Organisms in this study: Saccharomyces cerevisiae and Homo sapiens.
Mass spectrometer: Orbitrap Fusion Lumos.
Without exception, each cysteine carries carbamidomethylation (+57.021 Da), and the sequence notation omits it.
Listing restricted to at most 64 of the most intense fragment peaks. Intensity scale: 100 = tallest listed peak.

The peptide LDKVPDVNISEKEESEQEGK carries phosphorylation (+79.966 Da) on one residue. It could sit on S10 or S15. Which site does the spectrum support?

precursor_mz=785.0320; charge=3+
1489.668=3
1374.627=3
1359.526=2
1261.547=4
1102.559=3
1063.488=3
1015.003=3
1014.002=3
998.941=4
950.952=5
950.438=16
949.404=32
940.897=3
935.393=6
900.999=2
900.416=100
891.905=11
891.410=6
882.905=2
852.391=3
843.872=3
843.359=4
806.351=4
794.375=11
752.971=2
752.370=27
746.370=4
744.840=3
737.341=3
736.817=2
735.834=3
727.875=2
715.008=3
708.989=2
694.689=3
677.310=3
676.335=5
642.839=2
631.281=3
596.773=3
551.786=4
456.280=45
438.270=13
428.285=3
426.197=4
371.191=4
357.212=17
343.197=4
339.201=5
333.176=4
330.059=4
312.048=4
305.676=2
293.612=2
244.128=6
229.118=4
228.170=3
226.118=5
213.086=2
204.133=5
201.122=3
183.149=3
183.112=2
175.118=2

The site is S10, and the peptide is written LDKVPDVNIS(+79.97)EKEESEQEGK. A fit to y6 at 677.310, y7 at 806.351 and y8 at 935.393 is obtained with S10 and not with S15.

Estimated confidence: secure
Matched peaks: 201.122 a2, 204.133 y2, 213.086 int. PD, 228.170 int. KV, 229.118 b2, 244.128 int. DK, 333.176 y3, 339.201 b3-H2O, 343.197 int. DKV, 357.212 b3, 426.197 int. PDVN, 428.285 a4, 438.270 b4-H2O, 456.280 b4, 596.773 y10^2+, 631.281 y11-H3PO4^2+, 677.310 y6, 708.989 y18^3+, 744.840 y13-H3PO4^2+, 752.370 parent-H3PO4^3+, 794.375 y14-H3PO4^2+, 806.351 y7, 843.359 y14^2+, 843.872 y14^2+ isotope, 900.416 y16-H3PO4^2+, 935.393 y8, 940.897 y16-NH3^2+, 949.404 y16^2+, 998.941 y17^2+, 1014.002 y18-H3PO4^2+, 1063.488 y9, 1261.547 y11-H3PO4, 1359.526 y11, 1374.627 y12-H3PO4